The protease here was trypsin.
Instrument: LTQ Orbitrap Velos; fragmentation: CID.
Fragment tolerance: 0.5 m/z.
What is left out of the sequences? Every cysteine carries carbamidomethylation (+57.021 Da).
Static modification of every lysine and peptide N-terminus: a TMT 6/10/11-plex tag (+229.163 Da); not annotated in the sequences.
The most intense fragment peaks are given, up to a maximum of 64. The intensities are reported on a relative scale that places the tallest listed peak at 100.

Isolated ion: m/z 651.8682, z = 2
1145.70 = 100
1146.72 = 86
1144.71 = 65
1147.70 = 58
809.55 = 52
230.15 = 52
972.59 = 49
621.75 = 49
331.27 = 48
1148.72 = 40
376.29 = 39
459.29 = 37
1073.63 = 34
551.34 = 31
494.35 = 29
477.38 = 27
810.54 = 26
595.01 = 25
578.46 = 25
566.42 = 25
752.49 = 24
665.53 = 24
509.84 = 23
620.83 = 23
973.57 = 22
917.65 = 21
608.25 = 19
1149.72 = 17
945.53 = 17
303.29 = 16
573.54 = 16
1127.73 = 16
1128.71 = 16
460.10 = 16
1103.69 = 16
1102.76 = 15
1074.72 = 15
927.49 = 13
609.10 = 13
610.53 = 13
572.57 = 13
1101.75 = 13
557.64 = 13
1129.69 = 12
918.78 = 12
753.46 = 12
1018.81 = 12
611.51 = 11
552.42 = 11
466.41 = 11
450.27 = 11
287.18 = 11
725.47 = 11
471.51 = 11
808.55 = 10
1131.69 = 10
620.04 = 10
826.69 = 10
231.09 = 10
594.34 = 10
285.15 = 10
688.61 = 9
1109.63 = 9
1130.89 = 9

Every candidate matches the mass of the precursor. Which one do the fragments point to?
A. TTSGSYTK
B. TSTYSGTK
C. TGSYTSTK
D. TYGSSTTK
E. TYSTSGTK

Choose D, TYGSSTTK. b and y ions with a match: 6 for A, 7 for B, 7 for C, 13 for D and 9 for E.

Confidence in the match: 0.99
Peak identities: 376.29 (y(1)), 477.38 (y(2)), 578.46 (y(3)), 665.53 (y(4)), 752.49 (y(5)), 809.55 (y(6)), 972.59 (y(7)), 331.27 (b(1)), 494.35 (b(2)), 551.34 (b(3)), 725.47 (b(5)), 927.49 (b(7)), 808.55 (b(6)-H2O), 303.29 (a(1)), 466.41 (a(2)), 552.42 (b(3) iso1), 753.46 (y(5) iso1), 810.54 (y(6) iso1), 973.57 (y(7) iso1)